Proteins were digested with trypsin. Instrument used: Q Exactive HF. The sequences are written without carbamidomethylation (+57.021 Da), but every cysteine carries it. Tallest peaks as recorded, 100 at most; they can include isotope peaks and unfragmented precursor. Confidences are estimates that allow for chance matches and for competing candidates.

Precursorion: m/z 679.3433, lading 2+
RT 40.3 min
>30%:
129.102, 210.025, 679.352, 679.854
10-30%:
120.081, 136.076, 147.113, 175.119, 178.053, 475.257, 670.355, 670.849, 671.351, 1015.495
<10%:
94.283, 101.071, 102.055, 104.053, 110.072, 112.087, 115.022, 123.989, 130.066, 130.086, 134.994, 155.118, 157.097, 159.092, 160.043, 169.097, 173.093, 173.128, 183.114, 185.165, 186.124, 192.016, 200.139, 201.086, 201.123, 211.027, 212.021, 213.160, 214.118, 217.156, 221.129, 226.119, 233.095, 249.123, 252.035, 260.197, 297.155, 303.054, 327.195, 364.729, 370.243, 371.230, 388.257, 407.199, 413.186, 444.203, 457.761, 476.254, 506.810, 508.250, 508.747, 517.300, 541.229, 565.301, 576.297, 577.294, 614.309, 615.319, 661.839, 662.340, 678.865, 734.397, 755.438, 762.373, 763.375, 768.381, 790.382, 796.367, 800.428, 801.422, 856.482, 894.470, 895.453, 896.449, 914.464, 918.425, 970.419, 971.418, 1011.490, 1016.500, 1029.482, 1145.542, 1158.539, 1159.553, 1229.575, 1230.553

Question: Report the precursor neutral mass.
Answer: 1356.672 Da, calculated as (m/z − 1.00728) × 2.

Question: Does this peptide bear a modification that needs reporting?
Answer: The answer is no.

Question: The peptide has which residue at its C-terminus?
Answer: K (lysine).

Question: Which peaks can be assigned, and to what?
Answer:
101.071: immonium Q
102.055: immonium E
129.102: y1-H2O
130.086: y1-NH3
147.113: y1
159.092: immonium W
183.114: b2-NH3
200.139: b2
260.197: y2
370.243: y3-H2O
371.230: y3-NH3
388.257: y3
444.203: b4
517.300: y4
541.229: b5-NH3
800.428: y6
896.449: y7-H2O
914.464: y7
970.419: b8
971.418: b8 iso1
1011.490: y8-H2O
1029.482: y8
1158.539: y9
1229.575: y10

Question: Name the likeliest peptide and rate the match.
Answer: {"KAEDNPWEQLK": 0.99}

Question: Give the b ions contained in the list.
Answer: b2, b4 and b8.

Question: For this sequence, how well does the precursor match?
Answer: That is an error of +3.4 ppm, since the calculated m/z is 679.3410.

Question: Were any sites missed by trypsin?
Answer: After K1; 1 in total.

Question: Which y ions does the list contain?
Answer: y1, y2, y3, y4, y6, y7, y8, y9 and y10.